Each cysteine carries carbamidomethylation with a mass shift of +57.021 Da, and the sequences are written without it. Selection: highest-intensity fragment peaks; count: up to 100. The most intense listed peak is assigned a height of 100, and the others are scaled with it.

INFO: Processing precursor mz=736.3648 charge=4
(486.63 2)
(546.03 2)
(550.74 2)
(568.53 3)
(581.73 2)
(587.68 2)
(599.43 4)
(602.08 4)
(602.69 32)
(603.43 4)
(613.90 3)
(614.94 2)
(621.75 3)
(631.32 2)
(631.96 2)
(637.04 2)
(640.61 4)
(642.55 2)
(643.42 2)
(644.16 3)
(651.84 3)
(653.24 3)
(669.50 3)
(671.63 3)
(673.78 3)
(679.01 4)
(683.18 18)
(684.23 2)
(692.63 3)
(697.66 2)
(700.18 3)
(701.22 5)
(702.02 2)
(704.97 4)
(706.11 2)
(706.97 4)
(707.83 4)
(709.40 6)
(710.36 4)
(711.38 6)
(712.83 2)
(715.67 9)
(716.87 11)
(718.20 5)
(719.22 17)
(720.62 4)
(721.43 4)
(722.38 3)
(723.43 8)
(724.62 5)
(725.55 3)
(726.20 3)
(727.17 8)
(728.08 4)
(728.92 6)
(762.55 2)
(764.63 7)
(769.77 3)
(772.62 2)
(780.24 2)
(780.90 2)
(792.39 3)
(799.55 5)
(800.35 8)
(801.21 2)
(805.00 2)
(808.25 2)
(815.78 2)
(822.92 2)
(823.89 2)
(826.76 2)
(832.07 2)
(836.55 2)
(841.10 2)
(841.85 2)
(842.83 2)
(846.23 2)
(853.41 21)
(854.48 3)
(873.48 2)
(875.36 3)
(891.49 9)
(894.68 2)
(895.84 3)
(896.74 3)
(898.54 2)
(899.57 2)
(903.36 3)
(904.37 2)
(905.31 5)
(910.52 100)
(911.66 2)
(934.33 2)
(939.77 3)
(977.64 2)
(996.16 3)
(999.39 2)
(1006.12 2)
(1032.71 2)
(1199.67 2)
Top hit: no confident match

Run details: Sample from Mus musculus. The sample: strain: 4T1; material: extracellular vesicles; treatment: vehicle (cremophor); time: 72 h; medium: EV-depleted medium with 5% FBS. Instrument used: LTQ Orbitrap Elite. Fragment tolerance: 0.5 m/z.